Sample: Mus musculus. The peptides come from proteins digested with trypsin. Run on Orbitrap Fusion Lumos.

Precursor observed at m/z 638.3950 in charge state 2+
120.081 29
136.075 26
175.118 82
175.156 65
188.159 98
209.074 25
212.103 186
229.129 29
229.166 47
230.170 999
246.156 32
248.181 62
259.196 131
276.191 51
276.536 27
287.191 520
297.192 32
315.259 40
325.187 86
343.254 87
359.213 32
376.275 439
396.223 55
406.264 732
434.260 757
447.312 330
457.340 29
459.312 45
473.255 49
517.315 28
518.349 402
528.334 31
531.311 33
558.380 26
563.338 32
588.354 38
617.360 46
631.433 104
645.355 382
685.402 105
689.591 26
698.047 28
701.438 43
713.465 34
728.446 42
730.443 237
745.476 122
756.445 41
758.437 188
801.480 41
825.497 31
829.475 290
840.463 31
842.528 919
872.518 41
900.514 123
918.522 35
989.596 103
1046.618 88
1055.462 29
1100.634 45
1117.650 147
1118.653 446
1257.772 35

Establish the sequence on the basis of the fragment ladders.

The precursor at m/z 638.3950, charge 2+, has a neutral mass of 1274.775 Da.

y ions, from the C-terminus, starting at water plus a proton (19.018):
y1 376.275: +357.257 = K(+229.16)
y2 447.312: +71.037 = A
y3 518.349: +71.037 = A
y4 631.433: +113.084 = L/I
y5 745.476: +114.043 = N
y6 842.528: +97.052 = P
y7 989.596: +147.068 = F
From the end of the y ladder to the whole peptide (MH+): 286.19 = G with the terminal +229.16

Take a proton (1.007) as the start and read the b series from the N-terminus:
b1 287.191: +286.184 = G with the terminal +229.16
b2 434.260: +147.069 = F
b3 531.311: +97.051 = P
b4 645.355: +114.044 = N
b5 758.437: +113.082 = L/I
b6 829.475: +71.038 = A
b7 900.514: +71.039 = A
Delta mass, final b ion to full peptide (MH+ minus water): 357.26 = K(+229.16)

Record: peptide [+229.1629]-GFPNIAAK[+229.1629], matched; mass 1274.775 Da, calculated. The mass differences alone cannot distinguish L from I.

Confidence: 99%
Peak assignments: 376.275: y1+; 447.312: y2+; 518.349: y3+; 631.433: y4+; 745.476: y5+; 842.528: y6+; 989.596: y7+; 287.191: b1+; 434.260: b2+; 531.311: b3+; 645.355: b4+; 758.437: b5+; 829.475: b6+; 900.514: b7+; 728.446: y5-NH3+; 825.497: y6-NH3+; 259.196: a1+; 406.264: a2+; 617.360: a4+; 730.443: a5+; 801.480: a6+; 872.518: a7+; 212.103: PN internal; 325.187: PNI internal; 396.223: PNIA internal; 120.081: imm. F; 230.170: tag ion